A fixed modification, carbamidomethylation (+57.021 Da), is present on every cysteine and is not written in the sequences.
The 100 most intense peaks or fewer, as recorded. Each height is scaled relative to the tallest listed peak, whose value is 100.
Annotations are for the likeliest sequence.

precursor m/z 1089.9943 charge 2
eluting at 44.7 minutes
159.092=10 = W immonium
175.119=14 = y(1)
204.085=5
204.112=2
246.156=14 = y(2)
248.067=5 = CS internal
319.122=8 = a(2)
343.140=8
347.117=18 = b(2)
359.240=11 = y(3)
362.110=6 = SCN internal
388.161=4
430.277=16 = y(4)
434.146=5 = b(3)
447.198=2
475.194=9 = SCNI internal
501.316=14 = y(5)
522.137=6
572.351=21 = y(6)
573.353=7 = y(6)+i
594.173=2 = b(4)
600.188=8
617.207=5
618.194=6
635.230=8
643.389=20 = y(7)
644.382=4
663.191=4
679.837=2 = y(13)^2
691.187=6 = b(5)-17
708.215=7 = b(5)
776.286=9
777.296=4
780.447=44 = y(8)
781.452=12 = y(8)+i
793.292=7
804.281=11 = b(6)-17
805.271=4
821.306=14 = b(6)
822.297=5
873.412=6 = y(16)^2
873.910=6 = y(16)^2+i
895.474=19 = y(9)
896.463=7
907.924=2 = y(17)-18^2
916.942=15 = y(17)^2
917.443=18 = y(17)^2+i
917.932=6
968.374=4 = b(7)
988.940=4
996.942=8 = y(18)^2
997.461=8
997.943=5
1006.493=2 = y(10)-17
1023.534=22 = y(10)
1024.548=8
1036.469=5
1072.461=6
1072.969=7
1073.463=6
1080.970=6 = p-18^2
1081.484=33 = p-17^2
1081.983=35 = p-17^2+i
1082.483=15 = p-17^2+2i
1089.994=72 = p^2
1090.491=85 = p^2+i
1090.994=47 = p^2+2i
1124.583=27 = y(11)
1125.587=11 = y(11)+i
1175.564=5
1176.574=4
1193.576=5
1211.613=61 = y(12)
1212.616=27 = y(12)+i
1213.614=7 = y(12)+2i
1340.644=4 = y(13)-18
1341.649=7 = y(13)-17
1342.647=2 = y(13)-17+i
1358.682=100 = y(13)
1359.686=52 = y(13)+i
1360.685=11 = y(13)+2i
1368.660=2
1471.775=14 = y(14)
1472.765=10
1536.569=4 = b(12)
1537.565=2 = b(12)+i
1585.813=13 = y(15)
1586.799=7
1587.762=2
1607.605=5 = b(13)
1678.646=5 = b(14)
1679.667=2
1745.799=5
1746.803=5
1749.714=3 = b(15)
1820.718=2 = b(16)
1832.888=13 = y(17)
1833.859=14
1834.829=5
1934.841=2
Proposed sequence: WCSCNIFSTQDHAAAAIAR
Estimated probability: 99%
Modifications: only the fixed ones | Error: +0.3 ppm | Intensity explained: 83% | Order not shown by the fragments: none

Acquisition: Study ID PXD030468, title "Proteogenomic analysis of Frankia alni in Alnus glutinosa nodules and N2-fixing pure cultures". Recorded for this sample: organism: Frankia alni; strain: ACN14a. The protease used was trypsin. Measurements were performed with Q Exactive HF as the instrument.